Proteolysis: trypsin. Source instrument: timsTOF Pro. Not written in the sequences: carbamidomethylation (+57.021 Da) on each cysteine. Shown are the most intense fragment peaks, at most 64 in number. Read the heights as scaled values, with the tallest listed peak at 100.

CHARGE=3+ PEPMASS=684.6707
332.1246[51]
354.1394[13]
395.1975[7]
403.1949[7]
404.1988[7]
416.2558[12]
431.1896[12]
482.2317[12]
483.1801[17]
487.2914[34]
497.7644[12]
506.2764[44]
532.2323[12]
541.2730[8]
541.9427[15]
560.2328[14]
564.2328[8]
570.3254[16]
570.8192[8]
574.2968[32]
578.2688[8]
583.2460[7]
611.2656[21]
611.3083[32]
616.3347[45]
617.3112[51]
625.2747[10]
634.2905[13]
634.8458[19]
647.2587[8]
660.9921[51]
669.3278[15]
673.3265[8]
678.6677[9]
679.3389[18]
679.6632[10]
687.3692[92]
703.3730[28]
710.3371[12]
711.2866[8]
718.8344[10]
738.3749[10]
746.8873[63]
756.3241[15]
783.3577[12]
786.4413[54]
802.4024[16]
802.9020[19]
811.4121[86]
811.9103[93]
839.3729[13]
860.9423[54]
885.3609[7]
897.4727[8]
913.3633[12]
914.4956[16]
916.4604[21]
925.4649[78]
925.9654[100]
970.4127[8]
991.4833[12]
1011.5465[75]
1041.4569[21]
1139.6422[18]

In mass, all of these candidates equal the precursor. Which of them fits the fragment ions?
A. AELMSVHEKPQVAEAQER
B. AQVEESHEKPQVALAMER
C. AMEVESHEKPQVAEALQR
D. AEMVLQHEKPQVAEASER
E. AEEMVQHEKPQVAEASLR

C, sequence AMEVESHEKPQVAEALQR. b and y ions matched in the spectrum: 1 for A, 0 for B, 24 for C, 4 for D and 2 for E.

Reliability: very strong
Assignments:
332.12: b3
354.14: int(ESH)
395.20: int(HEK)
403.19: a4
416.26: y3
431.19: b4
482.23: int(SHEK)
483.18: int(ESHE)
487.29: y4
497.76: y9-NH3(2+)
506.28: y9(2+)
560.23: b5
570.33: y10(2+)
574.30: y15(3+)
616.33: y5
617.31: y16(3+)
625.27: b11-NH3(2+)
634.85: y11(2+)
647.26: b6
660.99: y17(3+)
678.67: precursor-H2O(3+)
687.37: y6
703.37: y12(2+)
718.83: b13(2+)
738.37: y13-NH3(2+)
746.89: y13(2+)
783.36: b14(2+)
786.44: y7
802.40: y14-H2O(2+)
802.90: y14-NH3(2+)
811.41: y14(2+)
811.91: y14(2+) isotope
860.94: y15(2+)
897.47: y8-NH3
913.36: b8
914.50: y8
916.46: y16-H2O(2+)
925.46: y16(2+)
925.97: y16(2+) isotope
1011.55: y9
1041.46: b9
1139.64: y10